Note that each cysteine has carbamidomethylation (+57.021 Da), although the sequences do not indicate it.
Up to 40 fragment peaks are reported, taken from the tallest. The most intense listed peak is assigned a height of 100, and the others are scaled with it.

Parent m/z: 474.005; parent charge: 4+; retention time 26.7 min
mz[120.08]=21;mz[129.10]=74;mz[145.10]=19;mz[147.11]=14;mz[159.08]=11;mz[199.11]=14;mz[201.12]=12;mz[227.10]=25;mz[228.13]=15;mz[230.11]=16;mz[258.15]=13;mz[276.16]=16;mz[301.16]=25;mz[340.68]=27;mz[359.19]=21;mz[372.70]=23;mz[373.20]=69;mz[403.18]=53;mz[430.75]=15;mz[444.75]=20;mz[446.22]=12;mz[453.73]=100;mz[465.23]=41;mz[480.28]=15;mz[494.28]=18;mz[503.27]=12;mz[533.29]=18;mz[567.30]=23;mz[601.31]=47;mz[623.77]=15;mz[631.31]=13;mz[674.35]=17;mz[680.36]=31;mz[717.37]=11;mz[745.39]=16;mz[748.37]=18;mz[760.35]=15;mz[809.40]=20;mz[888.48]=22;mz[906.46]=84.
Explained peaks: 147.11 [y1 +K], 276.16 [y2 +E], 533.29 [y4 +KE], 680.36 [y5 +F], 340.68 [y5^2+], 809.40 [y6 +E], 906.46 [y7 +P], 453.73 [y7^2+], 503.27 [y8^2+ +V], 567.30 [y10^2+ +GA], 888.48 [b9], 444.75 [b9^2+], 494.28 [b10^2+ +V], 129.10 [y1-18], 258.15 [y2-18], 199.11 [b2-17], 159.08 [internal TG], 227.10 [internal PE], 228.13 [internal GAV], 230.11 [internal TGA], 631.31 [internal PEFKE], 760.35 [internal PEFKEE], 120.08 [Imm-F]
Call: SKKVESTGAVPEFKEEK (prob. 99%)
Modifications: none
Calculated mass: 1891.9891 Da
Intensity explained: 59%
Bond coverage: 8 of 16
Source protein: Hydroxysteroid dehydrogenase-like protein 2 (HSDL2, Q6YN16)
Species: Homo sapiens
Measured neutral mass: 1891.991 Da

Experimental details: Organism(s): Homo sapiens. How were the ions fragmented? By HCD.